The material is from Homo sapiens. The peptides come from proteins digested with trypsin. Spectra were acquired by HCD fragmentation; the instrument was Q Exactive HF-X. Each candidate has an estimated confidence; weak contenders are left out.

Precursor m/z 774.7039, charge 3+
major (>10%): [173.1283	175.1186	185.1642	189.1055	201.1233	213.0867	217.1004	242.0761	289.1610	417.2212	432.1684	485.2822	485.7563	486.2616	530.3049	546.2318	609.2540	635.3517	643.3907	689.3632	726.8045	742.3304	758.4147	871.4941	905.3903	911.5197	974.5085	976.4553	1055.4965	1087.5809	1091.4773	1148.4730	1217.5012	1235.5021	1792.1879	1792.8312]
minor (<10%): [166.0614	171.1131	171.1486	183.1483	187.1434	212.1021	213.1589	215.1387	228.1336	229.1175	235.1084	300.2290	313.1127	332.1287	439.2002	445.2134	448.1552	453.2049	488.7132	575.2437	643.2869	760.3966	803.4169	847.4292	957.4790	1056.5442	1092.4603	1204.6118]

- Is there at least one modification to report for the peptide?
  Reportable modification: yes; oxidation on M1.

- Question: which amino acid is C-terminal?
  Arginine (R)

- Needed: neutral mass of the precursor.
  Multiplying (m/z − 1.00728) by 3 gives a neutral mass of 2321.090 Da.

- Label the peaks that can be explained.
  175.12 = y(1) +R | 289.16 = y(2) +N | 417.22 = y(3) +Q | 530.30 = y(4) +L | 643.39 = y(5) +I | 758.41 = y(6) +D | 871.49 = y(7) +L | 974.51 = y(8) +C | 1087.58 = y(9) +I | 432.17 = b(3) +M(ox)FH | 742.33 = b(6) +PNV | 905.39 = b(7) +Y | 453.20 = b(7)++ | 488.71 = b(8)++ +A | 1091.48 = b(9) +D | 546.23 = b(9)++ | 1148.47 = b(10) +G | 1235.50 = b(11) +S | 1792.83 = b(16) | 957.48 = y(8)-NH3 | 1217.50 = b(11)-H2O | 609.25 = b(11)-H2O++ | 173.13 = int(SI-CO) | 189.11 = int(IC-CO) | 201.12 = int(SI) | 212.10 = int(PN) | 217.10 = int(IC) | 229.12 = int(LD) | 235.11 = int(YA) | 332.13 = int(CLD) | 445.21 = int(ICLD)

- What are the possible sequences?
  M(ox)FHPNVYADGSICLDILQNR (confidence 0.99)

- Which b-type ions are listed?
  b3, b6, b7, b8, b9, b10, b11 and b16.

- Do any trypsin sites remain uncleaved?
  None.

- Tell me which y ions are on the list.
  y1, y2, y3, y4, y5, y6, y7, y8 and y9.

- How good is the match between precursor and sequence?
  By calculation the m/z is 774.7050, which means an error of -1.5 ppm.